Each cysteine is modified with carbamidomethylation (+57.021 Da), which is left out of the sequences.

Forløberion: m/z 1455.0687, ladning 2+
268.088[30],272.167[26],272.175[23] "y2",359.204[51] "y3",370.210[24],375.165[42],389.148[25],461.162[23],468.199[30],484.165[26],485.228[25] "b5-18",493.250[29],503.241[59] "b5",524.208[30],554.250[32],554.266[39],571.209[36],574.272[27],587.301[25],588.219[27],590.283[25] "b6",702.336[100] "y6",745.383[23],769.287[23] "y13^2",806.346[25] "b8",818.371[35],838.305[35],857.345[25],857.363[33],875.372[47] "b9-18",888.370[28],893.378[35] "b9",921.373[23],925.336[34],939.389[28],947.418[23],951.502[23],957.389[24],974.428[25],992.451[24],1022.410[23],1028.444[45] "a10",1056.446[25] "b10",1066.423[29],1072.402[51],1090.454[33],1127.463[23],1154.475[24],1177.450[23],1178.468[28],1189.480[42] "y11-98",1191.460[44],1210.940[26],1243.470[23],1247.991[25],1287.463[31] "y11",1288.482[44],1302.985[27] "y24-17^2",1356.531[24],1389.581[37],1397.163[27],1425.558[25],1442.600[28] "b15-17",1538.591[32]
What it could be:
1. SISQSSTDSYSSAASYTDS(+79.97)SDDEVSPR (moderate, 65%)
2. SISQSSTDSYSSAASYTDSS(+79.97)DDEVSPR (very low, 20%)
From protein: S-adenosylhomocysteine hydrolase-like protein 1 (AHCYL1, O43865)
Species: Homo sapiens
Neutral mass: 2908.123 Da

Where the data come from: This one is from Homo sapiens. Proteins were proteolysed with trypsin. The instrument was autoflex.